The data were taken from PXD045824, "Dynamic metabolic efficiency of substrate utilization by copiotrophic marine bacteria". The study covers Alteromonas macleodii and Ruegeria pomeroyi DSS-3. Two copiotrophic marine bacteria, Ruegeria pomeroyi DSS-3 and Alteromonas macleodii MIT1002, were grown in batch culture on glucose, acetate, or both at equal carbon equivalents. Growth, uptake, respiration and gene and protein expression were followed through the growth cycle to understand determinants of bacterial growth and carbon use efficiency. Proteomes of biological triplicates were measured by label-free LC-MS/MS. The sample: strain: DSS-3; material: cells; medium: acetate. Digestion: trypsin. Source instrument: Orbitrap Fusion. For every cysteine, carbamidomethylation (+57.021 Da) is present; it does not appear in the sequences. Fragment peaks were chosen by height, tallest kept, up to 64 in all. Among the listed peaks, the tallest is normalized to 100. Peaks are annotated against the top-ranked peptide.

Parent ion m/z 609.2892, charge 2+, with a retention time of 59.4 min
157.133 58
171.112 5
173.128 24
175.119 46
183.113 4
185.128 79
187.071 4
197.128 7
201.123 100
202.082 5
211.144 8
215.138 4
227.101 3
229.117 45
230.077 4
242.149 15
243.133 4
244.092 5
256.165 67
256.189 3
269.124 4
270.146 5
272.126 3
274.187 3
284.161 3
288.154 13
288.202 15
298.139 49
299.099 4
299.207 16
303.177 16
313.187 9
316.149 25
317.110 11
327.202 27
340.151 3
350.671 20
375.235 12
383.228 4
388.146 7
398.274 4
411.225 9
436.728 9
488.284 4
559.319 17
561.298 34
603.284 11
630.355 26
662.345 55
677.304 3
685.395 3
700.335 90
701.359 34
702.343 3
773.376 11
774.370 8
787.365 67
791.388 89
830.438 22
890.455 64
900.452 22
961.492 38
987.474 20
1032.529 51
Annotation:
y1	175.119
b3	202.082
y2	288.202
b4-H2O	299.099
b4	317.110
b5	388.146
y4	488.284
y5	559.319
y6	630.355
y8	830.438
Candidates, best first: {"SGGDAEAAAAELR": "90%"}
PTMs: none | Formula: C48H80N16O21 | Theoretical neutral mass: 1216.5684 Da | Mass error: -3.7 ppm | Intensity explained: 11% | Bonds covered: 8 of 12 | Species: Ruegeria pomeroyi | Precursor neutral mass: 1216.564 Da | Order not shown by the fragments: S1-G3, E6-A7, A10-E11
Probable co-eluting peptide: DLSLSPGNEQR [z=2] - b2 229.117, y2 303.177, b3 316.149, y5 603.284, y6 700.335, y7 787.365, y8 900.452